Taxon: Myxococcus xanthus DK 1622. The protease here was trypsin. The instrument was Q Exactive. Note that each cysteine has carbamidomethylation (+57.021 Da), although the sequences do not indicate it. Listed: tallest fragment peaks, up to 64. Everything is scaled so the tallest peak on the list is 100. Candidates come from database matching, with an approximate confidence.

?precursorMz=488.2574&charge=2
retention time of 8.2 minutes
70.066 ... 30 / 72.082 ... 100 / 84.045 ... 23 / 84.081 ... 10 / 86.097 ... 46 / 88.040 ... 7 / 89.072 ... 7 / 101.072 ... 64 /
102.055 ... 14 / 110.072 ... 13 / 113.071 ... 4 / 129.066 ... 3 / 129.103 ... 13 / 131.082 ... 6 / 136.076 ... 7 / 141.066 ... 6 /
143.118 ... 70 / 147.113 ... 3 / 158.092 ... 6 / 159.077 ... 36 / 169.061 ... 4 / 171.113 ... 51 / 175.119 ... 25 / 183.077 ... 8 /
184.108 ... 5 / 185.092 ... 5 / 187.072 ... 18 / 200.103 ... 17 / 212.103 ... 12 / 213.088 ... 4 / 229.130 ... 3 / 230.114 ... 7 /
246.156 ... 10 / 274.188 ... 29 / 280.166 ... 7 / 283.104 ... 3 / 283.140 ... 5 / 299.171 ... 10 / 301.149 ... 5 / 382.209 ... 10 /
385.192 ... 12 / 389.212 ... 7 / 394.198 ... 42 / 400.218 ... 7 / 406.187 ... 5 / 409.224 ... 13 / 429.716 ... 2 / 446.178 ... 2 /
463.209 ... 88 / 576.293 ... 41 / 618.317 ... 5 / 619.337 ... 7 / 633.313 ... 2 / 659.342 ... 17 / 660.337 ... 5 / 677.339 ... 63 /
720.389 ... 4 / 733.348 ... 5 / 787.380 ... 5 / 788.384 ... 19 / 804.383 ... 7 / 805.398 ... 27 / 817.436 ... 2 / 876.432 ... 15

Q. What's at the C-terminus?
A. R, arginine.

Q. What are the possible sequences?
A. VAQTIGCAR (prob. 99%)

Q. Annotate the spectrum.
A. immonium V at 72.08, immonium Q-NH3 at 84.05, immonium L/I at 86.10, immonium Q at 101.07, a2 at 143.12, y1-NH3 at 158.09, b2 at 171.11, y1 at 175.12, int(AQ) at 200.10, int(QT-H2O) at 212.10, y2-NH3 at 229.13, int(QT) at 230.11, y2 at 246.16, int(AQT-H2O) at 283.14, b3 at 299.17, int(AQT) at 301.15, b4-H2O at 382.21, y7-H2O++ at 394.20, b4 at 400.22, y3 at 406.19, y8-H2O++ at 429.72, y4-NH3 at 446.18, y4 at 463.21, y5 at 576.29, y6 at 677.34, y7 at 805.40, y8 at 876.43

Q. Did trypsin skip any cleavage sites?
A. None.

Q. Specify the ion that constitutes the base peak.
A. m/z 72.082: immonium V, the immonium ion of valine.

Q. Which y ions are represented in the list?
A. y1, y2, y3, y4, y5, y6, y7 and y8.